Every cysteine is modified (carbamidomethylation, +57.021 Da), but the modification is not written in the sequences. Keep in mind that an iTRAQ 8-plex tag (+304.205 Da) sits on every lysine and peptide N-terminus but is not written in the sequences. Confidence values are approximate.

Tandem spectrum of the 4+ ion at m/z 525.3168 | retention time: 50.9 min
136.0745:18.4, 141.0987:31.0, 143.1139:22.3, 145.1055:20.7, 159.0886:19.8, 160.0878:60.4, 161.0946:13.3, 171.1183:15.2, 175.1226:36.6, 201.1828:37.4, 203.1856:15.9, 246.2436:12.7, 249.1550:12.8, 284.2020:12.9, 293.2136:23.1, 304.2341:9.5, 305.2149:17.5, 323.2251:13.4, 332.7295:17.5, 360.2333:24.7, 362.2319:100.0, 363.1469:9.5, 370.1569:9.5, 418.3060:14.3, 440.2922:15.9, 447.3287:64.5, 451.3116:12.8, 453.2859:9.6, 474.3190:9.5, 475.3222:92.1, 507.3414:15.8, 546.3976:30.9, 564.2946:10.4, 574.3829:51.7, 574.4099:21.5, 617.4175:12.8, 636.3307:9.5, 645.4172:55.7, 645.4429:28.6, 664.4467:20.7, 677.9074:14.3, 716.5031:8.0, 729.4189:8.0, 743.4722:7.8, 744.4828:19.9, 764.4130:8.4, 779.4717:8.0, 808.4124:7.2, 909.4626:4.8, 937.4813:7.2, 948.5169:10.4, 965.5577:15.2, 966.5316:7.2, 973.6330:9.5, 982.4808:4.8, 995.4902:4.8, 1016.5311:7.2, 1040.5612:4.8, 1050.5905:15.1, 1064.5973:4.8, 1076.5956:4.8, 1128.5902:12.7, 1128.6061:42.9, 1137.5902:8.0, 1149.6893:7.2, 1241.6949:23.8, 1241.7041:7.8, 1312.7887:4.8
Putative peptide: GLVAVLLYWDGKR (prob. 99%)
Elemental formula: C85[13C]14H160N24[15N]2O23; Precursor mass error: -8.5 ppm; Matched intensity: 45%; Bonds covered: 10 of 12; Protein: MKIAA0225 protein (Nup205, Q6ZQG1); Species: Mus musculus
Matched peaks: 664.4467 is y3, 332.7295 is y3^2, 779.4717 is y4, 965.5577 is y5, 1128.6061 is y6, 1241.6949 is y7, 362.2319 is b1, 475.3222 is b2, 574.3829 is b3, 645.4172 is b4, 744.4828 is b5, 948.5169 is y5-17, 447.3287 is a2, 546.3976 is a3, 136.0745 is imm. Y, 305.2149 is intact tag

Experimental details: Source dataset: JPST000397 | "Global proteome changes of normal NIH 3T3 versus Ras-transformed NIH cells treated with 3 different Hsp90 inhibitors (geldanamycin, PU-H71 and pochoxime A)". Biological source: Mus musculus. Experimental condition: material: cultured fibroblast cells; time: 24 h treatment; medium: DMEM with 10% fetal bovine serum; mixed in run: normal NIH-3T3 and Ras-transformed NIH-3T3 cells treated with vehicle (DMSO), geldanamycin, PU-H71 or pochoxime A. The peptides result from digestion with trypsin. Instrument of acquisition: TripleTOF 5600.